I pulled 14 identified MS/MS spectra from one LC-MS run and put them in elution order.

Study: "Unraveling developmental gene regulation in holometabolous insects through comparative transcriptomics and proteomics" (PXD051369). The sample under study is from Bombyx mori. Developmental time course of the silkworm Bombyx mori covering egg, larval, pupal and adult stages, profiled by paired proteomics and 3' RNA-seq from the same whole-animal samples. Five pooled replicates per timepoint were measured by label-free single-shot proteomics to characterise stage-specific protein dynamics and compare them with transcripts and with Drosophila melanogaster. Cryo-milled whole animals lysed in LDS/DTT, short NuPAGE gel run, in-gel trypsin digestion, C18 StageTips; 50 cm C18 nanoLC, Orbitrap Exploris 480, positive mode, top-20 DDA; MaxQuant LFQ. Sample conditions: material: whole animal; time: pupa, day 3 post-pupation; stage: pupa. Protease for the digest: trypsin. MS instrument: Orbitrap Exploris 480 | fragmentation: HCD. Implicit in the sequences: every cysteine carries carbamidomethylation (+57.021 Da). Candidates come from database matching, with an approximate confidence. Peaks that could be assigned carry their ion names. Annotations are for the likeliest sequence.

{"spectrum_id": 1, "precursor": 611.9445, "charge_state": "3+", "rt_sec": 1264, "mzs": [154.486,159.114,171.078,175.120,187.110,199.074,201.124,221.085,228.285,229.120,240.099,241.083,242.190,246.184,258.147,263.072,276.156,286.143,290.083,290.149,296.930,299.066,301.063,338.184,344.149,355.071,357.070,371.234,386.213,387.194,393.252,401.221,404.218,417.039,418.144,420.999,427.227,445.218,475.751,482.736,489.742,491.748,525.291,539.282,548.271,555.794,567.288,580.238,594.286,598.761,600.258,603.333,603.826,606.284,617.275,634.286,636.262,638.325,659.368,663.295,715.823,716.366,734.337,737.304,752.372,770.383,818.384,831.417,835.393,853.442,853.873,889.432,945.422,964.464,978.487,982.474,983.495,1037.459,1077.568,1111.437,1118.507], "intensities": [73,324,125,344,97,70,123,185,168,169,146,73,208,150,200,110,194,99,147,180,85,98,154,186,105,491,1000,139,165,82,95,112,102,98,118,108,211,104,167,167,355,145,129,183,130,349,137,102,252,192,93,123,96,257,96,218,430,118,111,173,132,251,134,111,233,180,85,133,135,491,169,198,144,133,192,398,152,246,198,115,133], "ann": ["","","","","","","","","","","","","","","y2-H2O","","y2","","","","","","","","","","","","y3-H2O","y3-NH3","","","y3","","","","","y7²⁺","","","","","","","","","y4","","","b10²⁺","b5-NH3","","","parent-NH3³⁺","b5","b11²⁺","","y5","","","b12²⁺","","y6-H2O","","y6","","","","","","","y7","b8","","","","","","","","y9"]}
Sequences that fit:
* KCEQAVNDHNAYQEK (0.99)
Modified residues: only the fixed ones | Residues whose order the peaks leave open: K1-A5, N7-D8, E14-K15
Probably co-isolated: LKEHGHEFVK, 2+, precursor 612.33. Ions: 242.19 (b2); 246.18 (y2); 371.23 (b3); 393.25 (y3); 831.42 (b7); 853.44 (y7); 978.49 (b8); 1077.57 (b9)

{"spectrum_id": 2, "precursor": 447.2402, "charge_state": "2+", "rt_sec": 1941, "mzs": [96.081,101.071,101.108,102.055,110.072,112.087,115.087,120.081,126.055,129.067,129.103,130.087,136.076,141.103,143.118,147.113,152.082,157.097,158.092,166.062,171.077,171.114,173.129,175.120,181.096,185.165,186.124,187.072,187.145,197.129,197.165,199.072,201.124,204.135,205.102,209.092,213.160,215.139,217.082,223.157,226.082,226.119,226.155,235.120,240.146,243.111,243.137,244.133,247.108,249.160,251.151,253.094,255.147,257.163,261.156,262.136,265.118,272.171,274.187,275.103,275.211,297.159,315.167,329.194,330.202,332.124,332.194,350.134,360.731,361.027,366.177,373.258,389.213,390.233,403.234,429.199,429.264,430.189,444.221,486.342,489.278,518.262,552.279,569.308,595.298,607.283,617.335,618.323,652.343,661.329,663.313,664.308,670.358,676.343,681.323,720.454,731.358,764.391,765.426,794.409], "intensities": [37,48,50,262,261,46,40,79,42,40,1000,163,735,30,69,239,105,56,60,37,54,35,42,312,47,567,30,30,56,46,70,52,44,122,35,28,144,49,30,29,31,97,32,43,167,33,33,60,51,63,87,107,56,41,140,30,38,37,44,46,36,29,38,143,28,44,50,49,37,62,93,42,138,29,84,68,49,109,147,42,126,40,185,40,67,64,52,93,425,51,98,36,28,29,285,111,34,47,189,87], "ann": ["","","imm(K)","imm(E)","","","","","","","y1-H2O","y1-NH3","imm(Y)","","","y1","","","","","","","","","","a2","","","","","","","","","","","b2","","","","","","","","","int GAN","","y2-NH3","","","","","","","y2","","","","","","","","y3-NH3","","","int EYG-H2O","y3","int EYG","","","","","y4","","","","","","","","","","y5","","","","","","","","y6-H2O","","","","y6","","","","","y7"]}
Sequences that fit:
* VIEYGANK (0.99)
Modified residues: none | Protein match: Putative cuticle protein (BmorCPR54, C0H6P6) | Location: 92-99 | Protein's organism: Bombyx mori | Residues whose order the peaks leave open: none

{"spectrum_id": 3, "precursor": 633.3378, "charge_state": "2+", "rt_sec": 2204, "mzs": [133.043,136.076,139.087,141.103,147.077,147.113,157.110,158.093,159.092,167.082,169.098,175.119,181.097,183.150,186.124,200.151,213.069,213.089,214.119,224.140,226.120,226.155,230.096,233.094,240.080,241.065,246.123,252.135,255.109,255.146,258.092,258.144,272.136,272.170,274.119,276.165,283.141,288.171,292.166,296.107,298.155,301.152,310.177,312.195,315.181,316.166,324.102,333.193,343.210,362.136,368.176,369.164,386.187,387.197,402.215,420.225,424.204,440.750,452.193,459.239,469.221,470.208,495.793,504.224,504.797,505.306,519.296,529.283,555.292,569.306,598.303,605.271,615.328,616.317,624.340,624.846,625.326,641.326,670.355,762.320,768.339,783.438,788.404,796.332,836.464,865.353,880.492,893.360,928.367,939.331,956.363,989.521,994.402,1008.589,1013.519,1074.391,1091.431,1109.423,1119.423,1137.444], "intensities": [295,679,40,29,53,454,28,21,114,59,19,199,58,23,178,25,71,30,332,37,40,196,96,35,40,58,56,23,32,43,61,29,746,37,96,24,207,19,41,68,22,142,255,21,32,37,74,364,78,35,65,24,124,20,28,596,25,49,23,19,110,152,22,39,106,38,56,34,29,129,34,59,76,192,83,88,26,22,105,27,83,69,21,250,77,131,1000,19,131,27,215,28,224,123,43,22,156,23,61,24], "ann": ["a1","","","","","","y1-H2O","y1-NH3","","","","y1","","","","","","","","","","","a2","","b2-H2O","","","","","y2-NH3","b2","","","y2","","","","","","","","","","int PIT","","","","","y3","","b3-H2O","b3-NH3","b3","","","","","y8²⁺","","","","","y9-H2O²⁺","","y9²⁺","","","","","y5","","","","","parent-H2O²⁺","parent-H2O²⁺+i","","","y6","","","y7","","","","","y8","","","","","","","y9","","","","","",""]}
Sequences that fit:
* CPKPITPEAPR (0.99)
Modified residues: only the fixed ones | Residues whose order the peaks leave open: C1-P2, P7-E8

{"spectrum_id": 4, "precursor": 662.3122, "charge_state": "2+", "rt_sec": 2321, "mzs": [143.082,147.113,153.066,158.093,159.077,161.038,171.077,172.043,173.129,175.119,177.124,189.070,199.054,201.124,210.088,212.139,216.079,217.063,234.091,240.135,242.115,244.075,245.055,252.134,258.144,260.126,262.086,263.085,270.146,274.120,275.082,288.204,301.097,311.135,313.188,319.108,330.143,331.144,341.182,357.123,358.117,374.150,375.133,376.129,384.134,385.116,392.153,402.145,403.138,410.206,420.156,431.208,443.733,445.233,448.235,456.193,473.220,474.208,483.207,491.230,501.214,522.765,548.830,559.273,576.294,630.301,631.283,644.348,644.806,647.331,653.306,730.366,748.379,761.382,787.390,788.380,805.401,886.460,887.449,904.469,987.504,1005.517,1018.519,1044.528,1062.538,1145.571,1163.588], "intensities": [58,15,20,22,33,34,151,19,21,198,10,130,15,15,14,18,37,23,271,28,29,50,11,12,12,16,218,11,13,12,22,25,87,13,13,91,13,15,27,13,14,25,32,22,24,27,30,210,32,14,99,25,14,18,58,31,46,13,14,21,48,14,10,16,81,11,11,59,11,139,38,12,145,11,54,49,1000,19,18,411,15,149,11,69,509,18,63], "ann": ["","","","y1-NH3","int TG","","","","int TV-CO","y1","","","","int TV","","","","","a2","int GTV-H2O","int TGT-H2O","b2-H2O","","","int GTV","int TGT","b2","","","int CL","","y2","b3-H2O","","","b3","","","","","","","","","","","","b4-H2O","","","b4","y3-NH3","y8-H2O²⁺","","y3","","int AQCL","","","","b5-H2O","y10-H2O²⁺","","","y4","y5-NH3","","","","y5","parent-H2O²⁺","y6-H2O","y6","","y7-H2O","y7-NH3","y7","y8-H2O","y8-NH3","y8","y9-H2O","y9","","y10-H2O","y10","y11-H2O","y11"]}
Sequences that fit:
* CTGTVGTAQCLR (0.99)
Modified residues: only the fixed ones | Protein match: Beta-1,3-glucan-binding protein (Q9NL89) | Location: 256-267 | Protein's organism: Bombyx mori | Residues whose order the peaks leave open: none

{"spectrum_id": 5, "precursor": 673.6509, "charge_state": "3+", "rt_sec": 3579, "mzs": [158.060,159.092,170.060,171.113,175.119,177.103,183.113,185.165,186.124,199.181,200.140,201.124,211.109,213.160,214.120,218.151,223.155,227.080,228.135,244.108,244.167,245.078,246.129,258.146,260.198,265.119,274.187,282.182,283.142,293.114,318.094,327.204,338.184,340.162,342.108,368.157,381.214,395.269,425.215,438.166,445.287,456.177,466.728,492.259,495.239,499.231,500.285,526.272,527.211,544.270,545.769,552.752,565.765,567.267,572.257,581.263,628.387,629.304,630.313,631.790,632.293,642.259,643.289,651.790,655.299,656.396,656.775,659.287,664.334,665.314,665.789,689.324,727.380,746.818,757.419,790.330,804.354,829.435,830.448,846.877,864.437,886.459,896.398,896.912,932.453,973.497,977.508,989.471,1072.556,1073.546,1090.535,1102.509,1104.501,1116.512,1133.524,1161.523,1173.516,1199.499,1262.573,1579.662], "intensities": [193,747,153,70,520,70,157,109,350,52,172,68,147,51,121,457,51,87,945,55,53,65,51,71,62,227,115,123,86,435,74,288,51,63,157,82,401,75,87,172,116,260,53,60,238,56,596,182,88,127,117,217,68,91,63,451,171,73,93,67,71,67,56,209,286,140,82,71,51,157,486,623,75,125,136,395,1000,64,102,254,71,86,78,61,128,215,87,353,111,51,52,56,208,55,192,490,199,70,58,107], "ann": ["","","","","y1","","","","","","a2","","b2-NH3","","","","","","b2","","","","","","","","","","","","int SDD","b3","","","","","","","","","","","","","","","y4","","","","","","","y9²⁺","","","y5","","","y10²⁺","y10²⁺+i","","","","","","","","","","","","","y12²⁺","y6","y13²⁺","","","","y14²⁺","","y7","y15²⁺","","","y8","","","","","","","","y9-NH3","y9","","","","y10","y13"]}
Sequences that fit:
* INVLSDDECSEEKPLDR (0.99)
Modified residues: only the fixed ones | Residues whose order the peaks leave open: I1-N2, P14-D16

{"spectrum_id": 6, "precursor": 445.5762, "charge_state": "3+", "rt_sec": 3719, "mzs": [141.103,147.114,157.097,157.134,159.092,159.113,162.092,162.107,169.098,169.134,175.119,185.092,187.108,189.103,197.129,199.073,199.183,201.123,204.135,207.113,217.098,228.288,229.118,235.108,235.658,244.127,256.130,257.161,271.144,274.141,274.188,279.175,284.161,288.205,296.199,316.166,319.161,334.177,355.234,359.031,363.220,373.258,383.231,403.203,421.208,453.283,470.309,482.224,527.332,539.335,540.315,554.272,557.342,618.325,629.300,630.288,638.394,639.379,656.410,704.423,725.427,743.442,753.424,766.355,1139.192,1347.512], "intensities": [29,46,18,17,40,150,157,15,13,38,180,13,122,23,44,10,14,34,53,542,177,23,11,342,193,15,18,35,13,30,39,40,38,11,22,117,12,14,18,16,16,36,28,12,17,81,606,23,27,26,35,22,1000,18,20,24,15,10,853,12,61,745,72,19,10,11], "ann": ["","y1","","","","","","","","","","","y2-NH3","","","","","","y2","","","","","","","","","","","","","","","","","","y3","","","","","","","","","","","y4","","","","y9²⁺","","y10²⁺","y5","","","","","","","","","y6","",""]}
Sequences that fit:
* VKDLIHFYDGK (0.90)
Modified residues: none | Residues whose order the peaks leave open: D3-I5
Probably co-isolated: FSVSPVVR, 2+, precursor 445.76. Ions: 175.12 (y1); 235.11 (b2); 274.19 (y2); 334.18 (b3); 373.26 (y3); 421.21 (b4); 470.31 (y4); 557.34 (y5); 656.41 (y6); 743.44 (y7)

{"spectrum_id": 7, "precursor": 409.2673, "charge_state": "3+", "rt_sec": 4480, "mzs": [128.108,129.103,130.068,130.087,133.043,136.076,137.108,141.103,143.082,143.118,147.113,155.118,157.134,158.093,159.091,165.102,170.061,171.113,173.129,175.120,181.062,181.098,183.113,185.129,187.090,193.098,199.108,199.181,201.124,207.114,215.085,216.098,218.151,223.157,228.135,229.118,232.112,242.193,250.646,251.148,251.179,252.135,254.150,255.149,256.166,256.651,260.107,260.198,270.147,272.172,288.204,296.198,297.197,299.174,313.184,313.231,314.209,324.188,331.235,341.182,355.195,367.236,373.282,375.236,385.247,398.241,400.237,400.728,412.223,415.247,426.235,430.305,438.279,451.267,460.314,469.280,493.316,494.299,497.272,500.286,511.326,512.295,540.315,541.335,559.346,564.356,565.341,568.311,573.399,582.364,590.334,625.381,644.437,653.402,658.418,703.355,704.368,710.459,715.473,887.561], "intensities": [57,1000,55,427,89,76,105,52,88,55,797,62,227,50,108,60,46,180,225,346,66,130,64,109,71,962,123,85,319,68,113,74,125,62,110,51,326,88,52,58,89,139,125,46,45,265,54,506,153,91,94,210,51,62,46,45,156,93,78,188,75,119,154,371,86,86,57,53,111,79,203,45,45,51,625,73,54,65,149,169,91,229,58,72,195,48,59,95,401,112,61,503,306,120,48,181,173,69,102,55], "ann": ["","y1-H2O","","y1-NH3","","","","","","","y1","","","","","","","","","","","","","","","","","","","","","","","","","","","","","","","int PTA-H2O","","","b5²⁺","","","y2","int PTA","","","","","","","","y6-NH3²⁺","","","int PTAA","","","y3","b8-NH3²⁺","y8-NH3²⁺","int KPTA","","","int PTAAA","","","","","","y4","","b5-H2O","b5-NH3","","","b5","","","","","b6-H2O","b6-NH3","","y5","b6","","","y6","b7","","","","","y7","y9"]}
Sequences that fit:
* IKPTAAALSLIK (0.99)
Modified residues: none | Residues whose order the peaks leave open: I1-P3, T4-A5

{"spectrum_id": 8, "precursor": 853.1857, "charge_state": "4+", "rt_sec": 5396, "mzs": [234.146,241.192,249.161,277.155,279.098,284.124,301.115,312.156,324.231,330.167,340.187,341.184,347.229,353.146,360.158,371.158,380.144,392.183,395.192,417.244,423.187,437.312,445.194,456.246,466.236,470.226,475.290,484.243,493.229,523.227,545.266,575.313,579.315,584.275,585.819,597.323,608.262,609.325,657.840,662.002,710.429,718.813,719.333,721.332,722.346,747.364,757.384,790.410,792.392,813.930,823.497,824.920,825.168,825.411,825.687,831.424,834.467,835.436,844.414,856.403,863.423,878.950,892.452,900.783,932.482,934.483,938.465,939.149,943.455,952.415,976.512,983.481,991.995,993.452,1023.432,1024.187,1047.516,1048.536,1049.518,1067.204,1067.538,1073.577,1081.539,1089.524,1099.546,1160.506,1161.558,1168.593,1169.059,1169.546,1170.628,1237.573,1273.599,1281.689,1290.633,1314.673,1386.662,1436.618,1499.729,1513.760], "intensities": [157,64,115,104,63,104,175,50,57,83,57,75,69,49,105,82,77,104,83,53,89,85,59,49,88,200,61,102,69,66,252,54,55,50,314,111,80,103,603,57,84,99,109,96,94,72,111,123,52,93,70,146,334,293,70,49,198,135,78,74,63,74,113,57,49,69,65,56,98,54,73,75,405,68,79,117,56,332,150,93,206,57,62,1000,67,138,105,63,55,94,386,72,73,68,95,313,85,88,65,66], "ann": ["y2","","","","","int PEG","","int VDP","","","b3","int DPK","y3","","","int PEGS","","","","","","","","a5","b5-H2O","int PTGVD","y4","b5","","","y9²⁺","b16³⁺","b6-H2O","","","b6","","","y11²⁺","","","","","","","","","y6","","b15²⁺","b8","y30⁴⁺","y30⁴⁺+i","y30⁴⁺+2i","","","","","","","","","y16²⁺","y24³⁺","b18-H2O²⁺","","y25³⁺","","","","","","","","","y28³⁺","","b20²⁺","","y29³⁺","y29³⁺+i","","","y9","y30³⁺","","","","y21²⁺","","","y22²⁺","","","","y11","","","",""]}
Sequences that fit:
* IPEGSIILLHACAHNPTGVDPKPSDWEQLSK (0.99)
Modified residues: only the fixed ones | Protein match: Aspartate aminotransferase (732869, Q1HQC7) | Location: 202-232 | Protein's organism: Bombyx mori | Residues whose order the peaks leave open: G4-S5, A11-N15, T17-D20, P21-K22, P23-D25, W26-E27, S30-K31

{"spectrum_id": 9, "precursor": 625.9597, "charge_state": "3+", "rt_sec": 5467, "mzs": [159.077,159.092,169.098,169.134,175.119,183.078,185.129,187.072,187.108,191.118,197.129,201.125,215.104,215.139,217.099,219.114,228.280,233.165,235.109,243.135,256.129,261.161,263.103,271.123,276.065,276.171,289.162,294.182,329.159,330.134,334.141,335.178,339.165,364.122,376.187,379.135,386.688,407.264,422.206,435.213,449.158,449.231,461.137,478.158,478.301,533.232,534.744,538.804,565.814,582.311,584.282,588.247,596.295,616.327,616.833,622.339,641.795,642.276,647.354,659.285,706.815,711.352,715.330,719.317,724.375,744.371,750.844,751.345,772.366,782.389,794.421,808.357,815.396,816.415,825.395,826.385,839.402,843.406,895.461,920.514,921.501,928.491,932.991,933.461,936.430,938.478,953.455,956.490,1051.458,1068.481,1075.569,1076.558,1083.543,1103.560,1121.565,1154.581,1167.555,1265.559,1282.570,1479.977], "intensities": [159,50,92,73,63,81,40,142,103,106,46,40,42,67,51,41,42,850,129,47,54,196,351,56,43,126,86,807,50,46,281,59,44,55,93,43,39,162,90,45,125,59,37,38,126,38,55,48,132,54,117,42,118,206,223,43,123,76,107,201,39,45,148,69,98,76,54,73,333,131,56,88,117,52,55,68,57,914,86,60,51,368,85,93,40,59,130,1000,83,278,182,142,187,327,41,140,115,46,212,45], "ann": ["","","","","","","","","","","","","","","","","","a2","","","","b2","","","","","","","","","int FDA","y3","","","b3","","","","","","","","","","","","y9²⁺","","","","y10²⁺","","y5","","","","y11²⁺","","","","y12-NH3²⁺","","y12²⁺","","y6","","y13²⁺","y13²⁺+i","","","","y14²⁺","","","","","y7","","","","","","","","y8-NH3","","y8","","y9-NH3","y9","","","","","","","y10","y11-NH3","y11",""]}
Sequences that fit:
* LFDAFDVDNDKFNGMK (0.99)
Modified residues: none | Protein match: Carboxylic ester hydrolase (100169705, B3GEF6) | Location: 355-370 | Protein's organism: Bombyx mori | Residues whose order the peaks leave open: L1-F2, F12-N13, G14-K16

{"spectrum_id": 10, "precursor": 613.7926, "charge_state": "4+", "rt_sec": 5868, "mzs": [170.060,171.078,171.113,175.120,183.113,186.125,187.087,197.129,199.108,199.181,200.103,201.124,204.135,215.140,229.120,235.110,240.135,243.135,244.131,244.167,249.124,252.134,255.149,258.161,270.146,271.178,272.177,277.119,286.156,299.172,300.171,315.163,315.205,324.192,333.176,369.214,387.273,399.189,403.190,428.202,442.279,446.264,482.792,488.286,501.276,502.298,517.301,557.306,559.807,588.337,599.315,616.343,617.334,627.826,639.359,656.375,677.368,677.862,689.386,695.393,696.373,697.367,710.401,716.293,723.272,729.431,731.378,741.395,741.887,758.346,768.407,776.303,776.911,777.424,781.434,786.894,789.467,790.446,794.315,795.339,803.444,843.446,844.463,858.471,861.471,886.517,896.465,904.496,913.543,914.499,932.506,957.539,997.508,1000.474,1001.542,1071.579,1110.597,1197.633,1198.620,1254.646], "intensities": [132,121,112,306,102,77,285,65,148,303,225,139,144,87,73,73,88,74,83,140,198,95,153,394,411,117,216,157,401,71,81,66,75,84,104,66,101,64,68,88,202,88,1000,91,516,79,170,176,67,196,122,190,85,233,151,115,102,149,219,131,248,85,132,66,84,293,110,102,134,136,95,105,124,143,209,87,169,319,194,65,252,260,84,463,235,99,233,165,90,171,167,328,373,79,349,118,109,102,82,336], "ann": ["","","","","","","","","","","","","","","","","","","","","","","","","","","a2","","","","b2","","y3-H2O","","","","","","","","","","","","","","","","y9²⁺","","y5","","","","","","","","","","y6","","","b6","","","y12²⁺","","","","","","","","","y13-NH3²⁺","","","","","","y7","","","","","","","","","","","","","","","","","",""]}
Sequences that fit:
* WLEDGDFQDIDFKFPHESVK (0.90)
Modified residues: none | Protein match: Uncharacterized protein (101736728, A0A8R1WNA2) | Location: 103-122 | Protein's organism: Bombyx mori | Residues whose order the peaks leave open: W1-L2, E3-D6, F7-Q8, D9-D11, F12-K13, H16-K20

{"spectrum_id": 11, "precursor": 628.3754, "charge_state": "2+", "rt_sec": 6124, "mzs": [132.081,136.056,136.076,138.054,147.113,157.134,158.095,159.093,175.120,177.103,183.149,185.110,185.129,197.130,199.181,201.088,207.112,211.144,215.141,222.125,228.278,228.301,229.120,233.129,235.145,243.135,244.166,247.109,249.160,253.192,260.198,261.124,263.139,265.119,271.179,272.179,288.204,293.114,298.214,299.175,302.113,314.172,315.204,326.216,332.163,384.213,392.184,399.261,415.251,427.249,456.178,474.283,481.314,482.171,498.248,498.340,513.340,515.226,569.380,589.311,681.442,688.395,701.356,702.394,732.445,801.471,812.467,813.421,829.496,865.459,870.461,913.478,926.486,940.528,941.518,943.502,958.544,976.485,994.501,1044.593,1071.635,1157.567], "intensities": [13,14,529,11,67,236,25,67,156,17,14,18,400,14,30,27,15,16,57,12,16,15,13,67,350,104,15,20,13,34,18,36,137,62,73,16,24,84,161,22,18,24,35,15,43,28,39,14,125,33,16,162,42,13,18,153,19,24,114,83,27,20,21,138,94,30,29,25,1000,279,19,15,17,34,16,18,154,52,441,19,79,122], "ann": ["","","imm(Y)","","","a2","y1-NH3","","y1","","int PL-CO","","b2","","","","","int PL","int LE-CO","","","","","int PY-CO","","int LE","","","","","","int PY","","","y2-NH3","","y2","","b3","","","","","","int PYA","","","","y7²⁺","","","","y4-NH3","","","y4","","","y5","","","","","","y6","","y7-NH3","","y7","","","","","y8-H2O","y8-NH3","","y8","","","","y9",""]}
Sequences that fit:
* ALLEPYAPLLR (0.99)
Modified residues: none | Residues whose order the peaks leave open: A1-L2, P8-L9
Probably co-isolated: VYEYLDWIR, 2+, precursor 628.82. Ions: 263.14 (b2); 392.18 (b3); 474.28 (y3); 589.31 (y4); 702.39 (y5); 865.46 (y6); 994.50 (y7); 1157.57 (y8)

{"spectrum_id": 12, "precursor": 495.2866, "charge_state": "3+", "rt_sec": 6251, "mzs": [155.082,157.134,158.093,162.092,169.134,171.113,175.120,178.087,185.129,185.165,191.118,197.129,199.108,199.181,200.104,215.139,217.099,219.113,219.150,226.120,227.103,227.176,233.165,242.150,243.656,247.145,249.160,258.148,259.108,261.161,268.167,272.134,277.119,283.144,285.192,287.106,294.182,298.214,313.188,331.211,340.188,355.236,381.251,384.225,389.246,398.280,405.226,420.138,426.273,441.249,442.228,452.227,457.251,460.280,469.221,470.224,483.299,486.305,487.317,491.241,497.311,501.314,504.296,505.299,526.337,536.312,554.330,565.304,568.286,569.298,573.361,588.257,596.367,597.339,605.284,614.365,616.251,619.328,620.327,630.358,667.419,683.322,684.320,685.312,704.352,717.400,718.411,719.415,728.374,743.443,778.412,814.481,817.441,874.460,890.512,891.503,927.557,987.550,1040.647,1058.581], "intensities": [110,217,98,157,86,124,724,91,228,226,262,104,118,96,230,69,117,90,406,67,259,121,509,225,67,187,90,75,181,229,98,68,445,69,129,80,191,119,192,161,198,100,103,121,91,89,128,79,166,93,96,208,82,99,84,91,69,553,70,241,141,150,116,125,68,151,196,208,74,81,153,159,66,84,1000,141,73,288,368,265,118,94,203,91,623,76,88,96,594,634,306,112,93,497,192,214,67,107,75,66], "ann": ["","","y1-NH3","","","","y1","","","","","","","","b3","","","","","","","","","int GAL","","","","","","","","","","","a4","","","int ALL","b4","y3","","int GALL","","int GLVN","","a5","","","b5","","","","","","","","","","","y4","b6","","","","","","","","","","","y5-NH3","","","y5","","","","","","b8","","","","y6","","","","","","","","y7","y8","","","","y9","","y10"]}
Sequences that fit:
* AGALLALGLVNCGVR (0.99)
Modified residues: only the fixed ones | Protein match: 26S proteasome non-ATPase regulatory subunit 2 (A0A8R1WNQ0) | Location: 423-437 | Protein's organism: Bombyx mori | Residues whose order the peaks leave open: A1-A3, G13-V14

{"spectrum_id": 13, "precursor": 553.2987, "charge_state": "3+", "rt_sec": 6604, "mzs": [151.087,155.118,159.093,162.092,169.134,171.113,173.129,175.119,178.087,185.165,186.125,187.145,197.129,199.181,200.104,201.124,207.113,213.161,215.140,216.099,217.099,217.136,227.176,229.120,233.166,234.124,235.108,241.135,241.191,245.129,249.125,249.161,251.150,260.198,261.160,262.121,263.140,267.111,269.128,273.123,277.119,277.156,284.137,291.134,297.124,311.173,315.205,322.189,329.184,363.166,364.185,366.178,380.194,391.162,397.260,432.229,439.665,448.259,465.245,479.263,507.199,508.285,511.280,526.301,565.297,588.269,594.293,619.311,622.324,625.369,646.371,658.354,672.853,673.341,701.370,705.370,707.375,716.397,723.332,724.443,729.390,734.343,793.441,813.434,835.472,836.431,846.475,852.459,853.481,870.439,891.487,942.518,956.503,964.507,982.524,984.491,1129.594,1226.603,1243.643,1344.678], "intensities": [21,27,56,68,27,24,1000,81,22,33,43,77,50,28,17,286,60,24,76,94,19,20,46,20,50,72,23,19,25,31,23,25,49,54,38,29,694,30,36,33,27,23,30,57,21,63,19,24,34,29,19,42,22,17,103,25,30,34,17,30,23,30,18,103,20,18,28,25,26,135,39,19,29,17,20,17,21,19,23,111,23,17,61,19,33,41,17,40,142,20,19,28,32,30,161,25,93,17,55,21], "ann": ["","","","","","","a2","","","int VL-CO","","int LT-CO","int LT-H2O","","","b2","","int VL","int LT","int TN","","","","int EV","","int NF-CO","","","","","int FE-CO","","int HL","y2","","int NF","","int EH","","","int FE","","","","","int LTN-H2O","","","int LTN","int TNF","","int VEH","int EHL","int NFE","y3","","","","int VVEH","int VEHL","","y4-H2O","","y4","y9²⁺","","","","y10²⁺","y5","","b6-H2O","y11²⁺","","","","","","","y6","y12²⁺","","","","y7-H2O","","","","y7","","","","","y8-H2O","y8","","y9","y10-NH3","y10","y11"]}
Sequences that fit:
* TVLTNFEEVVEHLK (0.99)
Modified residues: none | Protein match: GST C-terminal domain-containing protein (101738463, A0A8R2AVF5) | Location: 60-73 | Protein's organism: Bombyx mori | Residues whose order the peaks leave open: T1-V2, L13-K14

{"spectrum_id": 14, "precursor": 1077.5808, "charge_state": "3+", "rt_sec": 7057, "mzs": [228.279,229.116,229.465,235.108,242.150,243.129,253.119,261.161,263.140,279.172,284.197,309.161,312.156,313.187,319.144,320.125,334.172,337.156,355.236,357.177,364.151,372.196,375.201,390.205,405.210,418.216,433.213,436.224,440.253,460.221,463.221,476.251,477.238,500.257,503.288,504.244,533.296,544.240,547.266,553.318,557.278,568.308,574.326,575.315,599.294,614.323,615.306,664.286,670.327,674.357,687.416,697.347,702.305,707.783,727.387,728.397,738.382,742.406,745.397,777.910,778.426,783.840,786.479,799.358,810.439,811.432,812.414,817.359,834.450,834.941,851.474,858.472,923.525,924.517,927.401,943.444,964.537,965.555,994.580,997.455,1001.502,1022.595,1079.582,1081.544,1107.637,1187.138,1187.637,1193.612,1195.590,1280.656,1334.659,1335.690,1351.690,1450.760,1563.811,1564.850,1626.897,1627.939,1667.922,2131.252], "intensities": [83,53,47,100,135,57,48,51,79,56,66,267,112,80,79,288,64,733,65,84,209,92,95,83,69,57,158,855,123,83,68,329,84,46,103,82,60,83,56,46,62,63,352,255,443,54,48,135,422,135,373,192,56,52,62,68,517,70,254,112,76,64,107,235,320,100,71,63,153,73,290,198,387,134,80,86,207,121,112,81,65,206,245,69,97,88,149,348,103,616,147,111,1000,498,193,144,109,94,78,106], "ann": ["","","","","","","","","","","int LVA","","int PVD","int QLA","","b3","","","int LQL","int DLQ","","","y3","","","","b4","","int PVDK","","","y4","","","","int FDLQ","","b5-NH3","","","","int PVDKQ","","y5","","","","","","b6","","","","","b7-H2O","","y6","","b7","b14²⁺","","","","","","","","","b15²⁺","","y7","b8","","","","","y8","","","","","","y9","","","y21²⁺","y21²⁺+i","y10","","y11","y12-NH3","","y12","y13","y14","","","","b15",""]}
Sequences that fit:
* GFDLQLALPVDKQELLVASNDLLYVTAER (0.99)
Modified residues: none | Residues whose order the peaks leave open: G1-D3, Q5-L6, P9-E14, A27-R29